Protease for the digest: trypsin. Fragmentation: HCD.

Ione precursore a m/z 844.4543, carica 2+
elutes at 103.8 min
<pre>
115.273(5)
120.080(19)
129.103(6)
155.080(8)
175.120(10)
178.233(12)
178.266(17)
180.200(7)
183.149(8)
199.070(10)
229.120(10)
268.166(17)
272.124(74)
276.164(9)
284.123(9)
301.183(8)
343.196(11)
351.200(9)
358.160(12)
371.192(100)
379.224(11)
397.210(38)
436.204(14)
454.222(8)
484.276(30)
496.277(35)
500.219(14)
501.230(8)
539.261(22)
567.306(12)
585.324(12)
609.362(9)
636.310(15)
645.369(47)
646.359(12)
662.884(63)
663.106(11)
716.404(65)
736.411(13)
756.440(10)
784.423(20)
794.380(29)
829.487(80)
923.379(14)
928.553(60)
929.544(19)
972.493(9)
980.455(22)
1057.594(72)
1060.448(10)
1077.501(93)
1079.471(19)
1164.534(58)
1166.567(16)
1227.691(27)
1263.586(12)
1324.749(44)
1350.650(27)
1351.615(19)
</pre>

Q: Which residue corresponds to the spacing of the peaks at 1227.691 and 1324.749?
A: The step is 97.058; proline (P) has residue mass 97.053 and matches it.

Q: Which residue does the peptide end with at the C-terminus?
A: R, arginine.

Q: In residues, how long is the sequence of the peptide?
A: 16 amino acid residues.

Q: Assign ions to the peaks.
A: 120.080 Imm-F; 175.120 y1; 199.070 b2-H2O; 268.166 int. PGL; 276.164 y2; 496.277 int. PGLEV; 500.219 b5-H2O; 609.362 int. PGLEVI; 645.369 y6; 662.884 y13^2+; 716.404 y7; 736.411 y14^2+; 829.487 y8; 928.553 y9; 972.493 b9; 1057.594 y10; 1227.691 y12; 1324.749 y13

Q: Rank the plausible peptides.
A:
- ESFPGLEVIAGNVVTR, very strong

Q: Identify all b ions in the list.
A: b9.

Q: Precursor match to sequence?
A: The theoretical value, m/z 844.4543, yields a relative error of 0.0 ppm.

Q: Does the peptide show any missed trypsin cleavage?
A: Zero.